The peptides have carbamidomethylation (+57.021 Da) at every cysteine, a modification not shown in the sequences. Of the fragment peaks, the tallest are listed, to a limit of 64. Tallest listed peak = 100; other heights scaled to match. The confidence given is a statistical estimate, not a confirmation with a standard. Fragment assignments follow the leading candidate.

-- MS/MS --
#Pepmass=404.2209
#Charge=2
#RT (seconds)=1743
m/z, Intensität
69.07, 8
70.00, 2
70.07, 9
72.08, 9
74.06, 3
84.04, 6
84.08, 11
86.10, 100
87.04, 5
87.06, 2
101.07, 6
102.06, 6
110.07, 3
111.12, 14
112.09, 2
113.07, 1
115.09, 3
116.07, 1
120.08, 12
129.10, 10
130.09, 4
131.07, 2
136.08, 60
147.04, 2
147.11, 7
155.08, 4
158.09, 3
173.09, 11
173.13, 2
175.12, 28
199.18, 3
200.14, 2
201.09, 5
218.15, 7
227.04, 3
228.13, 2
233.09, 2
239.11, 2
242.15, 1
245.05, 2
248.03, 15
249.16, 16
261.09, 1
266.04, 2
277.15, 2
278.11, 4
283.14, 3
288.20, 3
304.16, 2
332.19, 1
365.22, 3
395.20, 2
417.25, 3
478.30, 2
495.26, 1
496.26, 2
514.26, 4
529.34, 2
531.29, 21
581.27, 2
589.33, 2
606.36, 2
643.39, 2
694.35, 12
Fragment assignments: 175.12 (y1 +R); 395.20 (y3 +GY); 581.27 (y5 +AD); 694.35 (y6 +L); 158.09 (y1-17); 199.18 (a2); 86.10 (imm L/I); 112.09 (imm R-17); 136.08 (imm Y)
Interpretation: LLADGYR, 0.75 or IYAQGQK, 0.05
Neutral mass: 806.427 Da

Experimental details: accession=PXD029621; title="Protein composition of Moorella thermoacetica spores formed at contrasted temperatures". Derived from Moorella thermoacetica ATCC 39073. Experimental condition: strain: ATCC 39073; material: spores; treatment: sporulation at 55 °C; medium: meat liver agar; extract: total spore protein extract. Digestion: trypsin. Setup: Exactive Plus, HCD.